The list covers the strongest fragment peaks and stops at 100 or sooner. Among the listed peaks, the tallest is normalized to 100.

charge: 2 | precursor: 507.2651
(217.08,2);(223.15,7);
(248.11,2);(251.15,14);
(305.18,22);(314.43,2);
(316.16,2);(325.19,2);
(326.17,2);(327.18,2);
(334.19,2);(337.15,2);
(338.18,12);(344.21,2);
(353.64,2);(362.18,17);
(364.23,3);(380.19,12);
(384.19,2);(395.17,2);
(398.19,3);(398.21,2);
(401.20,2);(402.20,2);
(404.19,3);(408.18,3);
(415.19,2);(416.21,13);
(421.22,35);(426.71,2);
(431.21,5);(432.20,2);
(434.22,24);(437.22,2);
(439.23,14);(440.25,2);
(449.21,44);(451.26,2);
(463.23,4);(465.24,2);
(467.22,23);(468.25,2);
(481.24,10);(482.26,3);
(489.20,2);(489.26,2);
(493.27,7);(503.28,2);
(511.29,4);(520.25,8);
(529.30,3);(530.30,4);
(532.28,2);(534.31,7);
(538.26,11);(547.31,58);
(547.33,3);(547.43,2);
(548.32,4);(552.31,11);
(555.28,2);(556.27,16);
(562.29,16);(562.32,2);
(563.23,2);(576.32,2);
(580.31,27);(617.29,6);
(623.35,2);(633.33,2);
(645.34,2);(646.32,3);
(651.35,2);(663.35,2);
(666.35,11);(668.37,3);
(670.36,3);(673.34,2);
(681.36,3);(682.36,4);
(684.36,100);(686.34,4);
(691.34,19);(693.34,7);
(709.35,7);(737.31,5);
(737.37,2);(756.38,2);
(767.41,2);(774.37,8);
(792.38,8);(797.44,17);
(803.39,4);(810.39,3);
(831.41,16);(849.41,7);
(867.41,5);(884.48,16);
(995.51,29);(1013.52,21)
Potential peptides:
* VETHLETGK	50%
* EVTHLETGK	50%
Measured neutral mass: 1012.516 Da
Ions assigned for the first candidate: y3 +TGK at 305.18; y4 +E at 434.22; y5 +L at 547.31; y6 +H at 684.36; b4 at 467.22; b5 +L at 580.31; b6 +E at 709.35; b7 +T at 810.39; b8 +G at 867.41; y4-H2O at 416.21; y5-H2O at 529.30; y6-H2O at 666.35; b4-H2O at 449.21; b5-H2O at 562.29; b6-H2O at 691.34; b7-H2O at 792.38; b8-H2O at 849.41; a4 at 439.23; a5 at 552.31; prec at 1013.52; int HL at 251.15; int HLE-H2O at 362.18; int HLE at 380.19; int LETG at 401.20; int ETHL at 481.24

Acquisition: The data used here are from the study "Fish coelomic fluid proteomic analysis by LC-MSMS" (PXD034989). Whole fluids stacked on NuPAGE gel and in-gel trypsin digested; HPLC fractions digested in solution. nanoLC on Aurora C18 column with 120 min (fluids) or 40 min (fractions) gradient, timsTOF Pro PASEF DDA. The proteins underwent trypsin digestion. Spectrometer: timsTOF Pro.